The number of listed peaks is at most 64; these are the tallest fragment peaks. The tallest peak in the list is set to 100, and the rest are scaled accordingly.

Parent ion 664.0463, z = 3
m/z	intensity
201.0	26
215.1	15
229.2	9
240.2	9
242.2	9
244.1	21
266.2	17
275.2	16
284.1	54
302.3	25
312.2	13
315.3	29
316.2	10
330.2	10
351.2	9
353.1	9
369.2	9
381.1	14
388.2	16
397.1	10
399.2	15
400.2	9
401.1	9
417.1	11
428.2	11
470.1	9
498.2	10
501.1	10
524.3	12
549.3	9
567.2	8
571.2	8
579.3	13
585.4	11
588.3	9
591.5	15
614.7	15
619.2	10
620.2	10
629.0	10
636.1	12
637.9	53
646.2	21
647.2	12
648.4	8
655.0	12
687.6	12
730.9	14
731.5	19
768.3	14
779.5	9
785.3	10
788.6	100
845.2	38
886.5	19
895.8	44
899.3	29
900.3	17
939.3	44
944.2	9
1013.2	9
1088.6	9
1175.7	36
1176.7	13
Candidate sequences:
- LSTLDSVVSTTTHFILKK: 99%
Modifications: none
Formula: C90H152N22O28
Theoretical neutral mass: 1989.1146 Da
Error: +1.2 ppm
Matched intensity: 49%
Protein match: Uncharacterized HTH-type transcriptional regulator YugG (yugG, O05236)
Taxon: Bacillus subtilis
Measured neutral mass: 1989.117 Da
What each peak is: 201.0 = b2 | 275.2 = y2 | 284.1 = b3-H2O | 302.3 = b3 | 388.2 = y3 | 588.3 = y10++ | 637.9 = y11++ | 687.6 = y12++ | 730.9 = y13++ | 785.3 = y6 | 788.6 = y14++ | 845.2 = y15++ | 886.5 = y7 | 895.8 = y16++ | 939.3 = y17++ | 1088.6 = y9 | 1175.7 = y10 | 1176.7 = y10 isotope

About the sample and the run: Sample origin: Bacillus subtilis subsp. subtilis NCIB 3610 = ATCC 6051 = DSM 10. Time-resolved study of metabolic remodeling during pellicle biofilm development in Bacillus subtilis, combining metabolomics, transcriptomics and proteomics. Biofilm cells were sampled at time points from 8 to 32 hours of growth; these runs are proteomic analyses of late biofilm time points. The sample: strain: NCIB 3610; material: pellicle biofilm cells; time: 32 h. Digestion protease: trypsin. Peptide fragmentation: HCD. Low-resolution MS/MS; allow 0.5 m/z on fragment masses.